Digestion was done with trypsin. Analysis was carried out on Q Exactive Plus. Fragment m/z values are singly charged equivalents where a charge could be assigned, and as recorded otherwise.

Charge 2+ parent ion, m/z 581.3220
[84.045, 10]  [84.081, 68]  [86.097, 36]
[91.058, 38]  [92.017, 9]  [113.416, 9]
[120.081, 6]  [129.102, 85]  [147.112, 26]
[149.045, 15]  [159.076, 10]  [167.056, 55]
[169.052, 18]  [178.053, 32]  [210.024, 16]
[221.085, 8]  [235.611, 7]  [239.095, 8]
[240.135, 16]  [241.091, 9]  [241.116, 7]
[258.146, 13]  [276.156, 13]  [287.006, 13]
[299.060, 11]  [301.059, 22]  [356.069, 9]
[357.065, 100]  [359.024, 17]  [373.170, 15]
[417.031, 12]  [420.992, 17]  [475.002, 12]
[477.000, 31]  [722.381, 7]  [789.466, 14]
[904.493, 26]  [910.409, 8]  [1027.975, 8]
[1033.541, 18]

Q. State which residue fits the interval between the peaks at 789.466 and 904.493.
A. A difference of 115.027 is observed; it matches asparagine (N) with deamidation, residue mass 115.027.

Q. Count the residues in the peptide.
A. 10 residues in total.

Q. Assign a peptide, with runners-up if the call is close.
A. KEN(+0.98)SVITLEK (confident)

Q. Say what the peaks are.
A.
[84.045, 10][imm. E-H2O]  [84.081, 68][imm. K-NH3]  [86.097, 36][imm. L/I]
[91.058, 38][?]  [92.017, 9][?]  [113.416, 9][?]
[120.081, 6][?]  [129.102, 85][y1-H2O]  [147.112, 26][y1]
[149.045, 15][?]  [159.076, 10][?]  [167.056, 55][?]
[169.052, 18][?]  [178.053, 32][?]  [210.024, 16][?]
[221.085, 8][?]  [235.611, 7][?]  [239.095, 8][?]
[240.135, 16][b2-H2O]  [241.091, 9][?]  [241.116, 7][b2-NH3]
[258.146, 13][b2]  [276.156, 13][y2]  [287.006, 13][?]
[299.060, 11][?]  [301.059, 22][?]  [356.069, 9][?]
[357.065, 100][?]  [359.024, 17][?]  [373.170, 15][b3]
[417.031, 12][?]  [420.992, 17][?]  [475.002, 12][?]
[477.000, 31][?]  [722.381, 7][?]  [789.466, 14][y7]
[904.493, 26][y8]  [910.409, 8][?]  [1027.975, 8][?]
[1033.541, 18][y9]

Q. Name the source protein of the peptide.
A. N-acetylmuramoyl-L-alanine amidase (SAMN05444388_10255, A0A1M6XRN2), residues 136 to 145 (not unique: other genes encoding it, 1).

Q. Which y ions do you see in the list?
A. y1, y2, y7, y8 and y9.

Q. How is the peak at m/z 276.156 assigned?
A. At m/z 276.156: y2, corresponding to the last 2 residues (EK), charge 1+.

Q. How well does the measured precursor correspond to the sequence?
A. The error is +0.5 ppm, given a calculated m/z of 581.3217.